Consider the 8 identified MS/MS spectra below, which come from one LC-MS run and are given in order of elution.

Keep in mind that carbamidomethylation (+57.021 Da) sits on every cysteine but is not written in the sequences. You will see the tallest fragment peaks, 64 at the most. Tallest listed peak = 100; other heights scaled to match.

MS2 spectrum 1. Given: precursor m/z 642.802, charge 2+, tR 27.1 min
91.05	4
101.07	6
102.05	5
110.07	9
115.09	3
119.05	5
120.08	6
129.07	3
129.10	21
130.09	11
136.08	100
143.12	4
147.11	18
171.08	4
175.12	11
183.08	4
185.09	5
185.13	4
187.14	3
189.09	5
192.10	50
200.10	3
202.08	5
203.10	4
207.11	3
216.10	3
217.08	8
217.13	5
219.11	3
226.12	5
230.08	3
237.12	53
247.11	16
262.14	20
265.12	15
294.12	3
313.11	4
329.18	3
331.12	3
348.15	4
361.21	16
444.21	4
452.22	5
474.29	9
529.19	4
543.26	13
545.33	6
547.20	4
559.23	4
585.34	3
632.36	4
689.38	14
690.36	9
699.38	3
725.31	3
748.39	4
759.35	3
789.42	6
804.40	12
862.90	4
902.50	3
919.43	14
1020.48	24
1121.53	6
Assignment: YTTDDGSALVDK
Confidence in the match: high, 99%
What each peak is: 129.10 (y(1)-H2O) | 130.09 (y(1)-NH3) | 136.08 (imm. Y) | 147.11 (y(1)) | 185.09 (internal-TT-H2O) | 185.13 (internal-AL) | 189.09 (internal-TD-CO) | 203.10 (internal-TT) | 216.10 (internal-GSA) | 217.08 (internal-TD) | 237.12 (a(2)) | 247.11 (b(2)-H2O) | 262.14 (y(2)) | 265.12 (b(2)) | 329.18 (internal-GSAL) | 331.12 (internal-DGSA) | 348.15 (b(3)-H2O) | 361.21 (y(3)) | 474.29 (y(4)) | 545.33 (y(5)) | 632.36 (y(6)) | 689.38 (y(7)) | 804.40 (y(8)) | 919.43 (y(9)) | 1020.48 (y(10)) | 1121.53 (y(11))

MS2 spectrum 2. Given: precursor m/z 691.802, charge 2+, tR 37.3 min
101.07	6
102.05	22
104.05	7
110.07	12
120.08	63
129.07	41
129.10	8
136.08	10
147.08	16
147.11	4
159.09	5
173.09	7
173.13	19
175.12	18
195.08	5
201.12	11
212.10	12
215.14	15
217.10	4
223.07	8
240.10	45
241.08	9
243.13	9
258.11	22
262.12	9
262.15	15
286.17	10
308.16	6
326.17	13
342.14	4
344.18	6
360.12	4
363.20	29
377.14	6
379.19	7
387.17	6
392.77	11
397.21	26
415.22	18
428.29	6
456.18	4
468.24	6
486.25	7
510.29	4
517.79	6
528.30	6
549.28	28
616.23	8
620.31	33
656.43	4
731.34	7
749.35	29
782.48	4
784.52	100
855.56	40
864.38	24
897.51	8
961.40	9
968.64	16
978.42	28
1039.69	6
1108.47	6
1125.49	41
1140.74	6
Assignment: EQFNDEAWTSR
Confidence in the match: high, 99%
What each peak is: 101.07 (imm. Q) | 102.05 (a(1)) | 120.08 (imm. F) | 159.09 (imm. W) | 175.12 (y(1)) | 240.10 (b(2)-H2O) | 241.08 (b(2)-NH3) | 258.11 (b(2)) | 262.12 (internal-FN) | 262.15 (y(2)) | 363.20 (y(3)) | 377.14 (internal-FND) | 387.17 (b(3)-H2O) | 549.28 (y(4)) | 616.23 (b(5)-H2O) | 620.31 (y(5)) | 731.34 (y(6)-H2O) | 749.35 (y(6)) | 864.38 (y(7)) | 961.40 (y(8)-NH3) | 978.42 (y(8)) | 1108.47 (y(9)-NH3) | 1125.49 (y(9))

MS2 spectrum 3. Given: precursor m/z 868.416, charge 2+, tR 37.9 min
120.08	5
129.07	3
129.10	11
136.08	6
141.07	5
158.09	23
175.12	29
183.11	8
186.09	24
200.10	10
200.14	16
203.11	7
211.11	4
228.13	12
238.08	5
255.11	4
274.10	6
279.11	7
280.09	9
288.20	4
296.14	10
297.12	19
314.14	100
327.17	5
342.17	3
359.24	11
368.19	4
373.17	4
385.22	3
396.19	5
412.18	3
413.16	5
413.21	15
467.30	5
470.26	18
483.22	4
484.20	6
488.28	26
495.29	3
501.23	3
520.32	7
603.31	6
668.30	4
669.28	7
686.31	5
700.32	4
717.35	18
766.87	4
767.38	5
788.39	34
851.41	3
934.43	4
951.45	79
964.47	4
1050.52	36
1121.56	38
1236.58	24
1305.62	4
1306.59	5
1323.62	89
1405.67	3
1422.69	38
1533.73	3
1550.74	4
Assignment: NAQVSDAVYANDEALR
Confidence in the match: high, 99%
What each peak is: 136.08 (imm. Y) | 158.09 (a(2)) | 175.12 (y(1)) | 186.09 (b(2)) | 200.10 (internal-AQ) | 200.14 (internal-QV-CO) | 228.13 (internal-QV) | 274.10 (internal-SDA) | 288.20 (y(2)) | 296.14 (b(3)-H2O) | 297.12 (b(3)-NH3) | 314.14 (b(3)) | 359.24 (y(3)) | 373.17 (internal-VSDA) | 385.22 (a(4)) | 396.19 (b(4)-NH3) | 413.21 (b(4)) | 483.22 (b(5)-NH3) | 488.28 (y(4)) | 603.31 (y(5)) | 668.30 (b(7)-H2O) | 669.28 (b(7)-NH3) | 686.31 (b(7)) | 700.32 (y(6)-NH3) | 717.35 (y(6)) | 766.87 (y(14)-H2O^2) | 767.38 (y(14)-H2O^2 iso1) | 788.39 (y(7)) | 934.43 (y(8)-NH3) | 951.45 (y(8)) | 1050.52 (y(9)) | 1121.56 (y(10)) | 1236.58 (y(11)) | 1306.59 (y(12)-NH3) | 1323.62 (y(12)) | 1422.69 (y(13)) | 1550.74 (y(14))

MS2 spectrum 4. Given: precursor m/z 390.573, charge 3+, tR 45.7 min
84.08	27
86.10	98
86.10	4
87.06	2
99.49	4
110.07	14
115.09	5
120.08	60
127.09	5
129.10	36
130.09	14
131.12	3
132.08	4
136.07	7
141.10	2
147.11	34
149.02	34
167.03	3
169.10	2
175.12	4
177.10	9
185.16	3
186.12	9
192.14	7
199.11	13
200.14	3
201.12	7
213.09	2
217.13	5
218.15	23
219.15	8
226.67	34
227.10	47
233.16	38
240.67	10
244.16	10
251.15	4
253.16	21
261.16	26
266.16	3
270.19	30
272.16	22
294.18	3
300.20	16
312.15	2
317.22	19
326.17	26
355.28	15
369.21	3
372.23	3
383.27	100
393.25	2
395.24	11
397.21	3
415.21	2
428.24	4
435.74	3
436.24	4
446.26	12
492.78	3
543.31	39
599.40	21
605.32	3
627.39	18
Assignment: LRLPFPEVAK
Confidence in the match: high, 99%
What each peak is: 84.08 (imm. K-NH3) | 86.10 (imm. L/I) | 120.08 (imm. F) | 127.09 (b(2)-NH3^2) | 129.10 (y(1)-H2O) | 130.09 (y(1)-NH3) | 147.11 (y(1)) | 192.14 (b(3)^2) | 199.11 (internal-PE-CO) | 200.14 (y(2)-H2O) | 201.12 (y(2)-NH3) | 218.15 (y(2)) | 227.10 (internal-PE) | 240.67 (b(4)^2) | 253.16 (b(2)-NH3) | 270.19 (b(2)) | 272.16 (y(5)^2) | 317.22 (y(3)) | 355.28 (a(3)) | 383.27 (b(3)) | 397.21 (internal-PEVA) | 428.24 (y(4)-H2O) | 446.26 (y(4)) | 543.31 (y(5)) | 599.40 (a(5)) | 627.39 (b(5))

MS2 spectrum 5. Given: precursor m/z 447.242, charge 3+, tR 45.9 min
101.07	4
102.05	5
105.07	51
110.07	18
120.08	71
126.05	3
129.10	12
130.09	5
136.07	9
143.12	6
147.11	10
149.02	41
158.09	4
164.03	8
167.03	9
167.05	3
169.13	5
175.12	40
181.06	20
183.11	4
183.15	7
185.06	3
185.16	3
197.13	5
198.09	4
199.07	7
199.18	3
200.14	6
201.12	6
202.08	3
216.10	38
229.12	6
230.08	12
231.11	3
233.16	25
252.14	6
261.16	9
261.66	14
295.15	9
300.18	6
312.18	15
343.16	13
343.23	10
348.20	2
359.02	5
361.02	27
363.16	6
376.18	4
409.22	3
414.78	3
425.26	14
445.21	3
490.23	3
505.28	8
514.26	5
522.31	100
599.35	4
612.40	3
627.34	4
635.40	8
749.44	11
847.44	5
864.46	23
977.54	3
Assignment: SQFLDNLPIHR
Confidence in the match: high, 99%
What each peak is: 101.07 (imm. Q) | 110.07 (imm. H) | 120.08 (imm. F) | 158.09 (y(1)-NH3) | 175.12 (y(1)) | 198.09 (b(2)-H2O) | 199.07 (b(2)-NH3) | 201.12 (internal-LD-CO) | 202.08 (internal-DN-CO) | 216.10 (b(2)) | 229.12 (internal-LD) | 230.08 (internal-DN) | 233.16 (internal-FL-CO) | 261.16 (internal-FL) | 261.66 (y(4)^2) | 295.15 (y(2)-NH3) | 312.18 (y(2)) | 343.16 (internal-LDN) | 348.20 (internal-PIH) | 363.16 (b(3)) | 376.18 (internal-FLD) | 425.26 (y(3)) | 490.23 (internal-FLDN) | 505.28 (y(4)-NH3) | 522.31 (y(4)) | 635.40 (y(5)) | 749.44 (y(6)) | 847.44 (y(7)-NH3) | 864.46 (y(7)) | 977.54 (y(8))

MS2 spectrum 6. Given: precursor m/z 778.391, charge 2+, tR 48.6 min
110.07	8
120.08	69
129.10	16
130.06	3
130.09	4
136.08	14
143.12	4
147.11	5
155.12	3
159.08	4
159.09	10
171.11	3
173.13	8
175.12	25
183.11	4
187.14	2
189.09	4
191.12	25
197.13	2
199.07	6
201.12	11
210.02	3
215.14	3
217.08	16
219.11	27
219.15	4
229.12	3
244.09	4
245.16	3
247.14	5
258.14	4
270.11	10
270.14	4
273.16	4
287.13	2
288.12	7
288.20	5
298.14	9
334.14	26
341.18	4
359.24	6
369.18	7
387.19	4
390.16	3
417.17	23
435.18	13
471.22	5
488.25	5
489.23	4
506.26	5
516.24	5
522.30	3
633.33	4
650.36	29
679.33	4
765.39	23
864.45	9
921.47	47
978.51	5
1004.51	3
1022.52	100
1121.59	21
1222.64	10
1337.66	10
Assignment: FADTVTGVDQYAIR
Confidence in the match: high, 99%
What each peak is: 120.08 (imm. F) | 136.08 (imm. Y) | 159.08 (internal-TG) | 173.13 (internal-TV-CO) | 175.12 (y(1)) | 183.11 (internal-TV-H2O) | 189.09 (internal-DT-CO) | 191.12 (a(2)) | 199.07 (internal-DT-H2O) | 201.12 (internal-TV) | 217.08 (internal-DT) | 219.11 (b(2)) | 244.09 (internal-DQ) | 258.14 (internal-VTG) | 270.11 (internal-ADT-H2O) | 288.12 (internal-ADT) | 288.20 (y(2)) | 334.14 (b(3)) | 359.24 (y(3)) | 387.19 (internal-ADTV) | 417.17 (b(4)-H2O) | 435.18 (b(4)) | 516.24 (b(5)-H2O) | 522.30 (y(4)) | 633.33 (y(5)-NH3) | 650.36 (y(5)) | 765.39 (y(6)) | 864.45 (y(7)) | 921.47 (y(8)) | 1004.51 (y(9)-H2O) | 1022.52 (y(9)) | 1121.59 (y(10)) | 1222.64 (y(11)) | 1337.66 (y(12))

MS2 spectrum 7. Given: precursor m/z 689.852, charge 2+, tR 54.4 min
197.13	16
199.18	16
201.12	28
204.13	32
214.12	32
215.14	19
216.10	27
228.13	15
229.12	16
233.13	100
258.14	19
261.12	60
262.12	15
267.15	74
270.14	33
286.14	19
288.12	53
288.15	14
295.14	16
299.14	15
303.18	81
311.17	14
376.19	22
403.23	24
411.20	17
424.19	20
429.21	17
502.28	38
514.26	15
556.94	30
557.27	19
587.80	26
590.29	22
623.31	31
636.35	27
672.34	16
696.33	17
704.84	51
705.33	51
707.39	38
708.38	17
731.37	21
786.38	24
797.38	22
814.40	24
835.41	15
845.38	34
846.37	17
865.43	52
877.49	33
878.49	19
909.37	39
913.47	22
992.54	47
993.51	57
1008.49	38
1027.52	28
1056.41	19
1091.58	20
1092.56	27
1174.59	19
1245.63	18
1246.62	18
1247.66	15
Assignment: TGEVDGLAFIGGSR
Confidence in the match: fairly high, 90%
What each peak is: 288.12 (b(3)) | 376.19 (y(4)) | 636.35 (y(6)) | 707.39 (y(7)) | 877.49 (y(9)) | 1091.58 (y(11))

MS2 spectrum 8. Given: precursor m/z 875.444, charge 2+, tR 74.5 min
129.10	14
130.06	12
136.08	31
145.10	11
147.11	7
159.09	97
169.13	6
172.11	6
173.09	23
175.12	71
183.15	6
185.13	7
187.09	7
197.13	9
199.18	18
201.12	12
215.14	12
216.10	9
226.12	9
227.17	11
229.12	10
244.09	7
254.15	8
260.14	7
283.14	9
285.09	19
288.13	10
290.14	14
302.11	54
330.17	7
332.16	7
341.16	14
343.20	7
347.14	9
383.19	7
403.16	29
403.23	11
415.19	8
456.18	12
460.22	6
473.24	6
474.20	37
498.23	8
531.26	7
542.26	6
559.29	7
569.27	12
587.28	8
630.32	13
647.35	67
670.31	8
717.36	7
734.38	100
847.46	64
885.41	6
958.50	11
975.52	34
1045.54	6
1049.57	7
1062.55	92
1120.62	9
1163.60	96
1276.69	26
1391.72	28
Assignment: ATWDLTSQISPFLDR
Confidence in the match: high, 99%
What each peak is: 145.10 (a(2)) | 159.09 (imm. W) | 173.09 (b(2)) | 175.12 (y(1)) | 197.13 (internal-LT-H2O) | 201.12 (internal-IS) | 215.14 (internal-LT) | 216.10 (internal-SQ) | 229.12 (internal-DL) | 260.14 (internal-TW-CO) | 288.13 (internal-TW) | 290.14 (y(2)) | 302.11 (internal-WD) | 330.17 (internal-DLT) | 332.16 (internal-SPF) | 341.16 (b(3)-H2O) | 403.16 (internal-TWD) | 403.23 (y(3)) | 456.18 (b(4)-H2O) | 473.24 (internal-PFLD) | 474.20 (b(4)) | 569.27 (b(5)-H2O) | 587.28 (b(5)) | 630.32 (y(5)-NH3) | 647.35 (y(5)) | 670.31 (b(6)-H2O) | 717.36 (y(6)-NH3) | 734.38 (y(6)) | 847.46 (y(7)) | 885.41 (b(8)-H2O) | 958.50 (y(8)-NH3) | 975.52 (y(8)) | 1062.55 (y(9)) | 1163.60 (y(10)) | 1276.69 (y(11)) | 1391.72 (y(12))

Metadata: Sampled organism(s): Phaeodactylum tricornutum. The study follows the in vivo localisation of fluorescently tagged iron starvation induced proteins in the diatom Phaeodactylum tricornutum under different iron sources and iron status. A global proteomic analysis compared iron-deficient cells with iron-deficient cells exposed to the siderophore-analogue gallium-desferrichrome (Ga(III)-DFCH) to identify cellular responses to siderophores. Experimental condition: material: cells. The digest was prepared with trypsin. Instrument: Q Exactive Plus.